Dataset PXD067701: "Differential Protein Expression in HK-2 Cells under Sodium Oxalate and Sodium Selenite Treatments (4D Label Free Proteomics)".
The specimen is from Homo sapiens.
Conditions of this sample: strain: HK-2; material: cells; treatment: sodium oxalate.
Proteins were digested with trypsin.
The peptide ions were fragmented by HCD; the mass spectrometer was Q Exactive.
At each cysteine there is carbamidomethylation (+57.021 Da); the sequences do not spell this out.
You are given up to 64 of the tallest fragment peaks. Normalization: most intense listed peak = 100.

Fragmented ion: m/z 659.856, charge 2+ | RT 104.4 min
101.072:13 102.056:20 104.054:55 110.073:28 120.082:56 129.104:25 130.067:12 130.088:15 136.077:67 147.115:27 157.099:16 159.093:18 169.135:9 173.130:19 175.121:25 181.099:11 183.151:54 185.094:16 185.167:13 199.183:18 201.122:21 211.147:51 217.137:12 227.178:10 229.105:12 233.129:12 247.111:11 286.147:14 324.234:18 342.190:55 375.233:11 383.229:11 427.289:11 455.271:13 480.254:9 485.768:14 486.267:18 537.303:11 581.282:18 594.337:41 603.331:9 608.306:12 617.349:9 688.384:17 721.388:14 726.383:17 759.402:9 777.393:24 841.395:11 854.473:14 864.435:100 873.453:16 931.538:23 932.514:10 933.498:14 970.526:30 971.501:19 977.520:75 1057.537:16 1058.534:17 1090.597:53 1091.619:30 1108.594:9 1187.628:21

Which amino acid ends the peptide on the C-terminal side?
Arginine (R).

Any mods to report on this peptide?
No, none.

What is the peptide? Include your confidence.
MPLLSCLESLR
Certainty: confident, 99%

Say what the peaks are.
immonium E 102.056
immonium M 104.054
y1 175.121
b2 229.105
PLL internal 324.234
b3 342.190
y3 375.233
b4 455.271
y8-H2O^2+ 480.254
y4-H2O 486.267
y9-NH3^2+ 537.303
y10^2+ 594.337
y6-H2O 759.402
y6 777.393
y7 864.435
y8 977.520
y9 1090.597
y10 1187.628